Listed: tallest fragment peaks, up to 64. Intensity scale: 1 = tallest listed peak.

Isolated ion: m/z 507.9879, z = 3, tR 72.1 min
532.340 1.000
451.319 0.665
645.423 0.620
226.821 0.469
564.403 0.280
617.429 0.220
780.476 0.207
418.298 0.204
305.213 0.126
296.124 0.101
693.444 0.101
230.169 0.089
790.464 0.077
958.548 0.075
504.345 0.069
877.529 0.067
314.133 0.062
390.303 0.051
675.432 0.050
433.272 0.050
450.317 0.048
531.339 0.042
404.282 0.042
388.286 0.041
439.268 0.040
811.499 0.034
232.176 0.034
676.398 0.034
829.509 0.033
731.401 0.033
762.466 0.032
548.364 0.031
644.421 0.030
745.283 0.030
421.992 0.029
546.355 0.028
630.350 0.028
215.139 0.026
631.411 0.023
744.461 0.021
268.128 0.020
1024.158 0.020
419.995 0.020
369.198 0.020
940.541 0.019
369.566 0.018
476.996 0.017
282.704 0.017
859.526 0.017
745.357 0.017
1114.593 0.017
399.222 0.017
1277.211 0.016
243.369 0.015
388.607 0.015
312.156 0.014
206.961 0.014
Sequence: (tmtpro)-LNLPSEIK(tmtpro), about even; (tmtpro)-LNIPSEIK(tmtpro), about even
The sequence fits with Ile and with Leu.
Interpreted peaks for the first candidate:
451.319 → y1
564.403 → y2
282.704 → y2++
693.444 → y3
780.476 → y4
877.529 → y5
439.268 → y5++
418.298 → b1
532.340 → b2
645.423 → b3
829.509 → b5
958.548 → b6
675.432 → y3-H2O
762.466 → y4-H2O
859.526 → y5-H2O
811.499 → b5-H2O
940.541 → b6-H2O
390.303 → a1
504.345 → a2
617.429 → a3
296.124 → PSE-H2O internal
314.133 → PSE internal
305.213 → tag ion

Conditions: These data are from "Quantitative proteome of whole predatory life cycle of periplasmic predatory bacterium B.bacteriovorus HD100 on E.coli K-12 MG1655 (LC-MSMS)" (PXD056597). The sample under study is from Bdellovibrio bacteriovorus HD100. Sample details: strain: HD100 and K-12 MG1655; material: cell pellet; genotype: wild type; medium: Ca/HEPES buffer. Digestion of the proteins employed trypsin. Data acquired on Orbitrap Fusion Lumos.